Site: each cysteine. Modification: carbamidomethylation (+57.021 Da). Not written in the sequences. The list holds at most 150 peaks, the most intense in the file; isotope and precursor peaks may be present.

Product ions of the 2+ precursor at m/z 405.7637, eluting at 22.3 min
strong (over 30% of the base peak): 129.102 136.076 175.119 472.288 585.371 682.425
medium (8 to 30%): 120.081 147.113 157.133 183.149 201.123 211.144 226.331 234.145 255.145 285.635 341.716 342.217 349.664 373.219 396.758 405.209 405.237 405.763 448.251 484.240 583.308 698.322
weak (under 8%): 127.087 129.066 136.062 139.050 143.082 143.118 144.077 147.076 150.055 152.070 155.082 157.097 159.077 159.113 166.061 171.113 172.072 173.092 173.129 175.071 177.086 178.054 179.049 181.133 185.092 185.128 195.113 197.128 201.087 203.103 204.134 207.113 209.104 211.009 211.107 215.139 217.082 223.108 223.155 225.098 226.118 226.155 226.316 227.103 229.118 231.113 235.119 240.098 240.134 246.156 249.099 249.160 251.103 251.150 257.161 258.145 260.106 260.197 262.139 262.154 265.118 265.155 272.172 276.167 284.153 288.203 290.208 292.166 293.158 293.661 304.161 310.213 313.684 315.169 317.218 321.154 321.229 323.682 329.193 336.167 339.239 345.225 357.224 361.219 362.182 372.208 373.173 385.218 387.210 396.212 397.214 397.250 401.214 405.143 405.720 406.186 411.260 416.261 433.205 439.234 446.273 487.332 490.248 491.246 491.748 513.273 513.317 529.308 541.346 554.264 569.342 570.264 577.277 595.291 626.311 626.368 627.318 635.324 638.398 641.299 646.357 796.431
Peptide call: KLPLPSR
Match confidence: 0.80
Lower-ranked matches: something unlisted (0.20)
Precursor neutral mass: 809.513 Da
What each peak is:
mz,ion
682.425,y6
175.119,y1
472.288,y4
341.716,y6^2
405.763,prec^2
342.217,y6^2 isotope
396.758,prec-18^2
397.250,prec-17^2
569.342,y5
321.229,b3-18
276.167,y5-18^2
339.239,b3
262.154,y2

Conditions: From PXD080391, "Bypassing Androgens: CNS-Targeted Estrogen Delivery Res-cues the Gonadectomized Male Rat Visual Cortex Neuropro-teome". The sample was obtained from Rattus norvegicus. The sample: strain: Brown Norway; material: visual cortex; treatment: orchiectomy. Digestion was done with trypsin. The instrument used was Orbitrap Exploris 480.